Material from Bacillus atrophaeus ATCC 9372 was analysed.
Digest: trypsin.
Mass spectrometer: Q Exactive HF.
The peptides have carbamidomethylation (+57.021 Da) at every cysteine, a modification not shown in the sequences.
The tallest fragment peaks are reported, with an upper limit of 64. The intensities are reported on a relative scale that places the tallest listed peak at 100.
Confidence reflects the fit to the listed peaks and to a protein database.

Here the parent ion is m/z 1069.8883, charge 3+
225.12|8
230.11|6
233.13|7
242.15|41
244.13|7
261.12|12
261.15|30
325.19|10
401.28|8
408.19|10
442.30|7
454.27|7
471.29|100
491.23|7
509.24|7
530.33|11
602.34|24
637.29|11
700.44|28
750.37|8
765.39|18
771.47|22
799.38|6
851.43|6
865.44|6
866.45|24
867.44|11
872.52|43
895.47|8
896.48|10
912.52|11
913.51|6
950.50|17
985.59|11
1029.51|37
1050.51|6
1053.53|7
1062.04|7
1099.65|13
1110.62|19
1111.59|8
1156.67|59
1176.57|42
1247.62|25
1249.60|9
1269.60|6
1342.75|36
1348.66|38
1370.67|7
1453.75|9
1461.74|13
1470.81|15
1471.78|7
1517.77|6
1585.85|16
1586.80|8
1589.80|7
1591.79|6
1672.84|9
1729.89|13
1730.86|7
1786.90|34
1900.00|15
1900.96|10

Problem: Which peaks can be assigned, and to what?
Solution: y2 +NK (261.15), y4 +PI (471.29), y5 +M (602.34), y6 +Y (765.39), y7 +T (866.45), y8 +Y (1029.51), y9 +F (1176.57), y10 +A (1247.62), y11 +T (1348.66), y12 +L (1461.74), y13 +Q (1589.80), b4 (442.30), b8 (912.52), b10 +PT (1110.62), y2-NH3 (244.13), y4-NH3 (454.27), y14-H2O (1672.84), b8-NH3 (895.47), b15-NH3 (1729.89), b15-NH3++ (865.44), int. TQ (230.11), int. PY-CO (233.13), int. QL (242.15), int. PY (261.12), int. PIN (325.19), int. TPYF (509.24), int. PYFTQ (637.29)

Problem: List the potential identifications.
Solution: TLKVELNNPTPYFTQLTAFYTYMPINK [secure]

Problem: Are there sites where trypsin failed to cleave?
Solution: 1, C-terminal to K3.